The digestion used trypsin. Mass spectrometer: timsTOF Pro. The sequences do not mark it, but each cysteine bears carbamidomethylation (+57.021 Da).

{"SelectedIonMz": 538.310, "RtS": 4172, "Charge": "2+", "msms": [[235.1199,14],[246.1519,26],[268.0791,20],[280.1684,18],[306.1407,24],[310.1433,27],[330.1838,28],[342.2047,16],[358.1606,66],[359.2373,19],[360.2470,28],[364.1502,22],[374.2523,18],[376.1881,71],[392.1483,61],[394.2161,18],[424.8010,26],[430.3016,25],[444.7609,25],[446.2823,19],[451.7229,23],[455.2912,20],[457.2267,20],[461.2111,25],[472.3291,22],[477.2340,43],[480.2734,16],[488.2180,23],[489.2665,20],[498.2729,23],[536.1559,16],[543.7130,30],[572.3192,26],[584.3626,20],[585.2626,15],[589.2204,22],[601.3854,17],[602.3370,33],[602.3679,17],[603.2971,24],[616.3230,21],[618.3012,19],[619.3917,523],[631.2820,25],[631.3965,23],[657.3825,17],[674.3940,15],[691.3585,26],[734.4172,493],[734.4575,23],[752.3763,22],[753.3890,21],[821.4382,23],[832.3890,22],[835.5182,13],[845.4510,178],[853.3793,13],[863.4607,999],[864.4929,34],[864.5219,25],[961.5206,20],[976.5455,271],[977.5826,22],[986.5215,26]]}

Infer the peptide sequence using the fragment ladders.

Since the precursor at m/z 538.310 has charge 2+, its neutral mass is 1074.605 Da.

y series, read from the C-terminus, starting from water plus a proton (19.018):
y2 246.1519: +227.1341 = possibly A + R, or L/I + N, or Q + V
y3 359.2373: +113.0854 = L/I
y4 472.3291: +113.0918 = L/I
y5 619.3917: +147.0626 = F
y6 734.4172: +115.0255 = D
y7 863.4607: +129.0435 = E
y8 976.5455: +113.0848 = L/I
The last y ion falls 99.07 short of MH+, which corresponds to V

Here is the b series, read from the N-terminus and starting from a proton (1.007):
b 342.2047: +341.1974 = a stretch of undetermined residues
b 457.2267: +115.0220 = D

So far the sequence reads VLEDFLL<gap 227.1341>, with masses in place of the unread parts. Leu and Ile weigh the same, so both are written L.

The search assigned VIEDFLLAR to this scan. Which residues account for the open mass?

AR accounts for the 227.1341 gap (calc. 227.138).
Peptide mass: 1074.607 Da (calculated).

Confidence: confident
What each peak is:
246.1519  y2
359.2373  y3
472.3291  y4
619.3917  y5
734.4172  y6
863.4607  y7
976.5455  y8
342.2047  b3
457.2267  b4
455.2912  y4-NH3
602.3679  y5-NH3
845.4510  y7-H2O
358.1606  internal IED
376.1881  internal DFL
489.2665  internal DFLL